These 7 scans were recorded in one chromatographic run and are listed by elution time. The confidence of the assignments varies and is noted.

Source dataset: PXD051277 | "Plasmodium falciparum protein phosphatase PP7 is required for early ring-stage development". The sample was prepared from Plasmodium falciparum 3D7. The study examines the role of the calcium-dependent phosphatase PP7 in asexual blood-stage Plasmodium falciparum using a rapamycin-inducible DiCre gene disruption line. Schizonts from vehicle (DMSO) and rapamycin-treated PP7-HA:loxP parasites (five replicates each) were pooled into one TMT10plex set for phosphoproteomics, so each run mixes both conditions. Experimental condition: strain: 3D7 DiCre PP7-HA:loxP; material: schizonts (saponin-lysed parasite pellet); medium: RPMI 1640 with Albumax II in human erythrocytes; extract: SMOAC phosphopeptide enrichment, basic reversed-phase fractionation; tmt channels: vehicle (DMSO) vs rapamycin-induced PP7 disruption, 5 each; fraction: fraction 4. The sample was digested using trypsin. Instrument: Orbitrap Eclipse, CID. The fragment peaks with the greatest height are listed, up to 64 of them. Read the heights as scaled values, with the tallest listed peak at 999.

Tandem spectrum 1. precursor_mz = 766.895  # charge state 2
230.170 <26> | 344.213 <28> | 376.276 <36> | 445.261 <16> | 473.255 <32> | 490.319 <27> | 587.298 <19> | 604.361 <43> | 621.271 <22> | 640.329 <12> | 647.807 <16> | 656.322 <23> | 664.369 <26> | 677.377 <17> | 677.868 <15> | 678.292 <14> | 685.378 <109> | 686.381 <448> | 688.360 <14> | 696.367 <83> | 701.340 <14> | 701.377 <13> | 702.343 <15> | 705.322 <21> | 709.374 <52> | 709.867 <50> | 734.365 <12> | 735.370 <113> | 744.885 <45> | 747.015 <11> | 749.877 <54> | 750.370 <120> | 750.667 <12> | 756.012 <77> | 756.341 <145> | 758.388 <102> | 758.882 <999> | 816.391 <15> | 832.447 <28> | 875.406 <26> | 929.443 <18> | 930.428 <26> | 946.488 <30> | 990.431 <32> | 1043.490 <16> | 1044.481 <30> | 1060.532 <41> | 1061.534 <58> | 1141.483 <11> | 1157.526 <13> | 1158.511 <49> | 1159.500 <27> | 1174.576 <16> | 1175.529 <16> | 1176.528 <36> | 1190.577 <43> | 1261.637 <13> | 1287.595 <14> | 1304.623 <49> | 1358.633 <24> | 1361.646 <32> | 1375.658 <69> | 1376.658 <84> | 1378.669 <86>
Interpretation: (+229.16)-NENNNNNNK(+229.16)
Match probability: 0.90
Not ruled out: n/a
Molecular formula: C55[13C]8H103N19[15N]2O23 | Theoretical neutral mass: 1531.7745 Da | Backbone bonds with an ion: 7 of 8 | Protein match: THO complex subunit 2, putative (PF3D7_1249800, Q8I4T6) | Residues: 2300-2308 | Organism: Plasmodium falciparum
Labelled peaks: y1 at 376.276, y2 at 490.319, y3 at 604.361, y5 at 832.447, y6 at 946.488, y7 at 1060.532, b1 at 344.213, b2 at 473.255, b3 at 587.298, b4 at 701.340, y4-NH3 at 701.377, a2 at 445.261, precursor-NH3²⁺ at 758.388, cleaved tag at 230.170

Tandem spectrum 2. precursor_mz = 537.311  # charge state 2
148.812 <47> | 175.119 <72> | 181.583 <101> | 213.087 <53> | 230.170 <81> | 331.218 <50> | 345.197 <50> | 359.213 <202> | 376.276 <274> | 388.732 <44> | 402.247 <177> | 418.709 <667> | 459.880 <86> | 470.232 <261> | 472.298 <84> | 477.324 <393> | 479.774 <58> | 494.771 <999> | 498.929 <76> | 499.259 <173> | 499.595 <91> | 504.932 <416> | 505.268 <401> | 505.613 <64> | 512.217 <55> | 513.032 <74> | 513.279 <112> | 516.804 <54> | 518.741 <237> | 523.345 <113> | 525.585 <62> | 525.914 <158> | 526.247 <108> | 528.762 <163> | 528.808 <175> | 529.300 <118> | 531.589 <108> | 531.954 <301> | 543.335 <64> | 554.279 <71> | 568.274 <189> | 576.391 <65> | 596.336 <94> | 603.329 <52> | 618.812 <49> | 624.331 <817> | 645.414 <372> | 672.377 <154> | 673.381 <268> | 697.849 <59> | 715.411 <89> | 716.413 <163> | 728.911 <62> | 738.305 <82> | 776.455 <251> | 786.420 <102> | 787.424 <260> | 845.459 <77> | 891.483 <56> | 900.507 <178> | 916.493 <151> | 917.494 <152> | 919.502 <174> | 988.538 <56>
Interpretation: (+229.16)-EIAENLR
Match probability: 0.70
Not ruled out: n/a
Labelled peaks: y1 at 175.119, y3 at 402.247, y6 at 715.411, b1 at 359.213, b2 at 472.298, b3 at 543.335, b4 at 672.377, b5 at 786.420, y4-H2O at 513.279, a1 at 331.218, cleaved tag at 230.170

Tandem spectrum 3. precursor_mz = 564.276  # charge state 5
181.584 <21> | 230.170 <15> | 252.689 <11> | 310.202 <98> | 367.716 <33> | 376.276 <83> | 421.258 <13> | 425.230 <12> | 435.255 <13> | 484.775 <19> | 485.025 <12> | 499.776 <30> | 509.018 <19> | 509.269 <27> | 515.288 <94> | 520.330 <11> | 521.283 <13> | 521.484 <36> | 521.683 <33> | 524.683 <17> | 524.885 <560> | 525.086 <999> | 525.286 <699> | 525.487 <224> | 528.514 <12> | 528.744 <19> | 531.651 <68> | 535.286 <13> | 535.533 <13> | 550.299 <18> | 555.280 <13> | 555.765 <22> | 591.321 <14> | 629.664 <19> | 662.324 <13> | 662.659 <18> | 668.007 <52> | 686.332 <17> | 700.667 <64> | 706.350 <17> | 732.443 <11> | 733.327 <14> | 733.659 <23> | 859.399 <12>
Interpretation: no peptide assigned

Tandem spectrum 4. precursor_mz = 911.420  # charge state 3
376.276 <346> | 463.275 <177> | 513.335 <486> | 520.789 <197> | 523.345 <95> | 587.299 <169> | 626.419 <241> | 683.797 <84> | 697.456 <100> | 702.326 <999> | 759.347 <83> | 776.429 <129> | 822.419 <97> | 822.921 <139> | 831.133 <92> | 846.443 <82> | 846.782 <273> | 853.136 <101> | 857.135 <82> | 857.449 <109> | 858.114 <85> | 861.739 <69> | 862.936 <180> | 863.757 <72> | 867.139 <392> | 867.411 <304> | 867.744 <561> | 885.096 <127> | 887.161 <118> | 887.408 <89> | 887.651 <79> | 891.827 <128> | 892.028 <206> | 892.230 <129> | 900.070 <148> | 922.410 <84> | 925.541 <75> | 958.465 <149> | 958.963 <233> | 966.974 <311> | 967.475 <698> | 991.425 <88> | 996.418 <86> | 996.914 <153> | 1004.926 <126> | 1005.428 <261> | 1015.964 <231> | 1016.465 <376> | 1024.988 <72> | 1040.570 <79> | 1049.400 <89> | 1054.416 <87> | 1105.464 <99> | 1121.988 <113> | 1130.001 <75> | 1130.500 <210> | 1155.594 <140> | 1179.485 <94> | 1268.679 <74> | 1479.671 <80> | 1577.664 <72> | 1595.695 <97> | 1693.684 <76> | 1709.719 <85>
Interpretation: unknown

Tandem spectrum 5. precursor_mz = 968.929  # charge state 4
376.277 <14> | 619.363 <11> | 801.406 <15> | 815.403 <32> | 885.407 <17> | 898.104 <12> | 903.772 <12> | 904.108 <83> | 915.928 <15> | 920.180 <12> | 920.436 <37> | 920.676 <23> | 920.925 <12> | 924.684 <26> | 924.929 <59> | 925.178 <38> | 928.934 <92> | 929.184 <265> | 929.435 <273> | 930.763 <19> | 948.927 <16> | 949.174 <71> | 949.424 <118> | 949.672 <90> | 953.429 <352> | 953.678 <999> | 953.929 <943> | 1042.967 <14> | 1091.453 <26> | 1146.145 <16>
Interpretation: no reliable match

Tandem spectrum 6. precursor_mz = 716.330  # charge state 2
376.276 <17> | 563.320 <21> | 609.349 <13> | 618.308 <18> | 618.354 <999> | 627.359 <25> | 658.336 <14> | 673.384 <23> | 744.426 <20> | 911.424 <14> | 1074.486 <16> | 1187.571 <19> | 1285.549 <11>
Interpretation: no peptide assigned

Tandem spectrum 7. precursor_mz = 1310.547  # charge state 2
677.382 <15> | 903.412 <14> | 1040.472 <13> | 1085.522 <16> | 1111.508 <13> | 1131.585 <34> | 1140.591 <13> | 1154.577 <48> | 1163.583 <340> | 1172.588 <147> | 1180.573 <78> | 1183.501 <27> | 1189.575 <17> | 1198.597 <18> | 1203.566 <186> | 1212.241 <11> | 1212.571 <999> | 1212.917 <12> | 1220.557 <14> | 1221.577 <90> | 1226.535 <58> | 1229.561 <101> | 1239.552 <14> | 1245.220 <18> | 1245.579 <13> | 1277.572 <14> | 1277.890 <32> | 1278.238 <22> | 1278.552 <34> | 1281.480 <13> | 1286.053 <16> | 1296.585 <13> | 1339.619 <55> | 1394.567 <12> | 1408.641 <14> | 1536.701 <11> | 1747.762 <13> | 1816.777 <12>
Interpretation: unknown